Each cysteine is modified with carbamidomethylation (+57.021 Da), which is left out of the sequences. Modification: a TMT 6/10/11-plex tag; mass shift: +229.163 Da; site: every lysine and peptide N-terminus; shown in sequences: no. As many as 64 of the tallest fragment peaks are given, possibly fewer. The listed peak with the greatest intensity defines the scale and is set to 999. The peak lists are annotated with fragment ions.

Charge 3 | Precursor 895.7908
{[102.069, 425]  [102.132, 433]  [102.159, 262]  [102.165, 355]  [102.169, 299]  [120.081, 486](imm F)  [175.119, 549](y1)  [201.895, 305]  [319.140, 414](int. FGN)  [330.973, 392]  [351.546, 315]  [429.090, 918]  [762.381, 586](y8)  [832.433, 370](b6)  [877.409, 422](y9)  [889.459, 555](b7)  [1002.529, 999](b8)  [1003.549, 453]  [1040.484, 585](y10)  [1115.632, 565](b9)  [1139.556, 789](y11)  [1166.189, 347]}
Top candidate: VASTEN(+0.98)GIIFGNIVYDVSGAASDR, probability 85%
PTMs: deamidation on N6 | Theoretical neutral mass: 2684.3496 Da | Explained intensity: 58% | Cleavages seen: 9 of 23 | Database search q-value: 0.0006 | Organism: Rattus norvegicus | Observed mass: 2684.351 Da | Residues whose order the peaks leave open: V1-N6, F10-I13, V17-D23

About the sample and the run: Sampled organism(s): Rattus norvegicus. Experimental condition: strain: INS-1E; material: cell lysate; medium: Krebs-Ringer bicarbonate HEPES buffer; multiplexed conditions: high glucose 16.7 mM and low glucose 2.5 mM at 5, 30 and 60 min. Proteolysis was carried out with trypsin. The mass spectrometer was LTQ Orbitrap Elite.